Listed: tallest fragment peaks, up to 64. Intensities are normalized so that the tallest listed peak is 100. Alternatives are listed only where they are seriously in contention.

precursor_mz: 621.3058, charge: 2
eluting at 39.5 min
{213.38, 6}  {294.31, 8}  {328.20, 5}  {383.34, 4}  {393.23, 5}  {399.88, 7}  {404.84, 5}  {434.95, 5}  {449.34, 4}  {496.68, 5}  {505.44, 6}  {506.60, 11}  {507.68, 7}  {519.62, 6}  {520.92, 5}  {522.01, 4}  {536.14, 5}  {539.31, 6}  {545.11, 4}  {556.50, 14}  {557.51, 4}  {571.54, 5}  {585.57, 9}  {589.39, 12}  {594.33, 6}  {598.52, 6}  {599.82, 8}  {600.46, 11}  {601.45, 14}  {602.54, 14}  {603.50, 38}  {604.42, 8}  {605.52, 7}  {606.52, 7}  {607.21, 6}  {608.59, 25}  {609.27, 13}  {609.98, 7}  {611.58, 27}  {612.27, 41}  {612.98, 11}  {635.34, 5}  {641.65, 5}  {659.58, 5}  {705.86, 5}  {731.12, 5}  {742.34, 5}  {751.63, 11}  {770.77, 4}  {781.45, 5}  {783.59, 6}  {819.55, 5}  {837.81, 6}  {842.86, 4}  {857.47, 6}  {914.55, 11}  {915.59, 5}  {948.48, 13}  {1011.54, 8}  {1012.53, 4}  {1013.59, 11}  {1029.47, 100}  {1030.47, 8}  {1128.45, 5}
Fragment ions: 294.31 (y2 +FK), 857.47 (y7), 914.55 (y8 +G), 1029.47 (y9 +D), 213.38 (b2 +IV), 328.20 (b3 +D), 601.45 (b6 +GSE), 819.55 (b8 +FA), 948.48 (b9 +E), 1011.54 (y9-H2O), 506.60 (y9-H2O²⁺), 612.27 (p-H2O²⁺), 915.59 (y8 13C), 1030.47 (y9 13C)
Putative peptide: IVDGSEFAEFK
Confidence in the match: 99%
Mods: none
Molecular formula: C57H84N12O19
Mass error: -0.4 ppm
Observed mass: 1240.597 Da

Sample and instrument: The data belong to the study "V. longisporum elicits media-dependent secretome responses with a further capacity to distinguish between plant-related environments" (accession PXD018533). Sample origin: Verticillium longisporum. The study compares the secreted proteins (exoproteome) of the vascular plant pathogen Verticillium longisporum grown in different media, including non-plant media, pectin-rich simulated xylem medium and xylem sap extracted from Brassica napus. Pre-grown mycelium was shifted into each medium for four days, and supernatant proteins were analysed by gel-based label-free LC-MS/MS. The sample: strain: Vl43; material: culture supernatant (exoproteome); medium: simulated xylem medium; time: 4 days in test medium after 4 days pre-culture. Enzyme: trypsin. Measured on LTQ Orbitrap Velos (CID). Fragment m/z values are accurate only to about 0.5.